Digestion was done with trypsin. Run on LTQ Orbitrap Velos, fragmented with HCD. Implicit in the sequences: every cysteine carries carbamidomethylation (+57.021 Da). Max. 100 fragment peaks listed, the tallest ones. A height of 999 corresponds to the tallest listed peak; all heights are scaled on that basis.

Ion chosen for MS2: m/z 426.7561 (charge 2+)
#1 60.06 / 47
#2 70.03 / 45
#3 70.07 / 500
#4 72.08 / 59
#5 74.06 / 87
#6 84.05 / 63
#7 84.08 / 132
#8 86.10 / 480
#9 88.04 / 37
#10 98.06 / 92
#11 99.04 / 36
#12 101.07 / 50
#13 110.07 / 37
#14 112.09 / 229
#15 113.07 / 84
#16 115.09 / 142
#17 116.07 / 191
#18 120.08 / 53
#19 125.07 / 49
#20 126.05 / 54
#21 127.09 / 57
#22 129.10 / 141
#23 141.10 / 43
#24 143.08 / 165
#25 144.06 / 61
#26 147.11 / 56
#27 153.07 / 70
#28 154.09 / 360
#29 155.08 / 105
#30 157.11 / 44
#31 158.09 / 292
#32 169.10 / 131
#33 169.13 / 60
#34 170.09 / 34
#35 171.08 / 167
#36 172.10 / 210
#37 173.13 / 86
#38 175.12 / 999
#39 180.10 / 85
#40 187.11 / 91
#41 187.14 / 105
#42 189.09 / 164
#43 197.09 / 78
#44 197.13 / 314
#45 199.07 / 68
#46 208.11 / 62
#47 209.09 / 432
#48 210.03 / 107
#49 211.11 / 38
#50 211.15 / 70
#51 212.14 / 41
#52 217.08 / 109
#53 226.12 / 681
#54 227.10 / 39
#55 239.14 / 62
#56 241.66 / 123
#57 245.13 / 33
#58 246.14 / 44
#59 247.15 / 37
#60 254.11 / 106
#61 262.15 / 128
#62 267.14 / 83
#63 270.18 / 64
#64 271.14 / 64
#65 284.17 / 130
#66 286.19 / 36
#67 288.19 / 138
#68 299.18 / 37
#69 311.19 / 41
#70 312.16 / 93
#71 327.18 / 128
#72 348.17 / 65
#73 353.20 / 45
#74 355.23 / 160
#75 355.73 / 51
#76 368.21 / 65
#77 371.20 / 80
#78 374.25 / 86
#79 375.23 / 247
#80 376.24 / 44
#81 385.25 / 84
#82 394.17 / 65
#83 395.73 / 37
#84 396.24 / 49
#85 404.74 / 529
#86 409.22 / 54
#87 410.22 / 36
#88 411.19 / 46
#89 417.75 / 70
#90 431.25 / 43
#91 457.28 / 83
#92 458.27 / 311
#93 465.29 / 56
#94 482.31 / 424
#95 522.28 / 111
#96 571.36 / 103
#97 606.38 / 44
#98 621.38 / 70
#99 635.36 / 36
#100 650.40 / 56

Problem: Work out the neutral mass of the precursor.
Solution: Neutral mass: 851.498 Da; formula: (m/z − 1.00728) × 2.

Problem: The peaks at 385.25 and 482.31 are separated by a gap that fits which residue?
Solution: The residue matching the gap of 97.06 is proline (P), residue mass 97.05.

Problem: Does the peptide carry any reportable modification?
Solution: Yes, it bears acetylation on the N-terminus.

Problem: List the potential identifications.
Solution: [Acetyl]-TARPPLR
Confidence: 0.85
Other possibilities: none of these 0.15

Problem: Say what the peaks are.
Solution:
175.12  y(1)
226.12  b(4)-NH3++
70.07  imm(P)
86.10  imm(L/I)
482.31  y(4)
158.09  y(1)-NH3
112.09  imm(R-NH3)
116.07  a(1)
355.23  y(6)++
241.66  y(4)++
187.11  a(2)
74.06  imm(T)
385.25  y(3)
371.20  b(3)
197.09  b(2)-H2O
621.38  y(5)-NH3
417.75  p-H2O++
144.06  b(1)
465.29  y(4)-NH3
353.20  b(3)-H2O
157.11  y(1)-H2O
311.19  y(5)-NH3++